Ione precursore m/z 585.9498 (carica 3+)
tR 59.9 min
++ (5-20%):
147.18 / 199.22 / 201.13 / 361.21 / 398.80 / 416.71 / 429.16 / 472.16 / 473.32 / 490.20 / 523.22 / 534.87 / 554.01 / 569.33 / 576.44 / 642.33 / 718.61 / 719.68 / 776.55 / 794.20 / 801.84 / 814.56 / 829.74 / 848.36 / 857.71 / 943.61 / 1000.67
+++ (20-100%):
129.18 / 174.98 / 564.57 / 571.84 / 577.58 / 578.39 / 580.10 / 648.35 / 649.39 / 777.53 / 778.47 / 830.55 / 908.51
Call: AAAEHLLAMAESAEGER (confidence 90%)
PTMs: none | Chemical formula: C72H118N22O27S | Calculated mass: 1754.8257 Da | Mass error: +1.0 ppm | Bonds covered: 4 of 16 | Protein match: 6-phosphogluconolactonase (pgl, A0AAX3WF88) | Residues: 20-36
Peak assignments:
y1+	174.98
y3+	361.21
y6+	648.35
y8+	848.36
b9+	908.51
y4-NH3+	473.32
y13+++ or y4-H2O+	472.16
b8+ or y7+	777.53
precursor-H2O+++	580.10

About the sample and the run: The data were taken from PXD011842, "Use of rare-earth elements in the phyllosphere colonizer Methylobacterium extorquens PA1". organism=Methylorubrum extorquens PA1. Sample details: strain: PA1; material: bacterial cells; setting: in planta (Arabidopsis thaliana phyllosphere). The proteins underwent trypsin digestion. The instrument in this experiment was Orbitrap Fusion; ions were fragmented by HCD. Low-resolution MS/MS; allow 0.5 m/z on fragment masses.